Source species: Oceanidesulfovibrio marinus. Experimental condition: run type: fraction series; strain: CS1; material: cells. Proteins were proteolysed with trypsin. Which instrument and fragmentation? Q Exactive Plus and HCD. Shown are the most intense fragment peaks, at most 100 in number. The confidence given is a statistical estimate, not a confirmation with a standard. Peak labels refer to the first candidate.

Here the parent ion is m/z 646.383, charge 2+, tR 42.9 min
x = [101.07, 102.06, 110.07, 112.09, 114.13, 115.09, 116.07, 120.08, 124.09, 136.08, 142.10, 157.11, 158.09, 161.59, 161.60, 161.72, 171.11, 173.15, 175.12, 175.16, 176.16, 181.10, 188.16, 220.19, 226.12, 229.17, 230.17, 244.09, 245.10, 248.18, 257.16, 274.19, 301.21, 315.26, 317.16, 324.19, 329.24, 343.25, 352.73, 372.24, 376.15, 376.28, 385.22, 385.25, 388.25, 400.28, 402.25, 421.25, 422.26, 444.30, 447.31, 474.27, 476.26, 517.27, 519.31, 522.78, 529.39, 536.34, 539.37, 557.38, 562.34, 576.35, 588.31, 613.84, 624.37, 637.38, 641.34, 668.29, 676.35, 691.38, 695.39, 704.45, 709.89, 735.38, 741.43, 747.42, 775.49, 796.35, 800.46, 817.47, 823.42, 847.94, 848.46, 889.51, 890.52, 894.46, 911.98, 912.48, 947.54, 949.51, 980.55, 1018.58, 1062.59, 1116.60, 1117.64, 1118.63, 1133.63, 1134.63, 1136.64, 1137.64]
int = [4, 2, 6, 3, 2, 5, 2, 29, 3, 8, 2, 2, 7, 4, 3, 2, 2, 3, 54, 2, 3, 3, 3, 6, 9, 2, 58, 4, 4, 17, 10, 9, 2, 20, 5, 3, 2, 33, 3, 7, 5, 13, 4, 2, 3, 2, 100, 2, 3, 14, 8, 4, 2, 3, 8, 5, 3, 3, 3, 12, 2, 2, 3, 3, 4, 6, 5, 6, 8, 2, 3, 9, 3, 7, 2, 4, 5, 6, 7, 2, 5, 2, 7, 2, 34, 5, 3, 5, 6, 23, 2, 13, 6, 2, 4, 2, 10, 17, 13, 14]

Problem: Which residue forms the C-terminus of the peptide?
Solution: R, arginine.

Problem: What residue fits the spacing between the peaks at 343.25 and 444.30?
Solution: A gap of 101.05 fits threonine (T), residue mass 101.05.

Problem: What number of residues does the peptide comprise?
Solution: A total of 10 residues.

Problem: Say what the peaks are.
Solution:
175.12,y1 +R
274.19,y2 +V
402.25,y4 +GA
517.27,y5 +D
588.31,y6 +A
735.38,y7 +F
848.46,y8 +I
949.51,y9 +T
343.25,b1 +(tmt)-I
444.30,b2 +T
557.38,b3 +I
704.45,b4 +F
775.49,b5 +A
890.52,b6 +D
947.54,b7 +G
1018.58,b8 +A
1117.64,b9 +V
157.11,y1-H2O
158.09,y1-NH3
257.16,y2-NH3
385.22,y4-NH3
539.37,b3-H2O
315.26,a1
529.39,a3
637.38,precursor-H2O++
171.11,internal AV
244.09,internal ADG
112.09,imm R-NH3
120.08,imm F
230.17,tag ion

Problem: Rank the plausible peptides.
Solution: (tmt)-ITIFADGAVR - 99%

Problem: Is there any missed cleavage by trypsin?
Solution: The peptide contains none.

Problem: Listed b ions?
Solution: b1, b2, b3, b4, b5, b6, b7, b8 and b9.

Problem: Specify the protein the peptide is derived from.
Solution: Alpha-hydroxy-acid oxidizing protein (DQK91_10470, A0A6P1ZJ81), residues 262 to 271; the same sequence is also encoded elsewhere (other genes: 1).

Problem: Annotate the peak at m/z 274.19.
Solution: The m/z 274.19 peak is y2, meaning the last 2 residues (VR), charge 1+.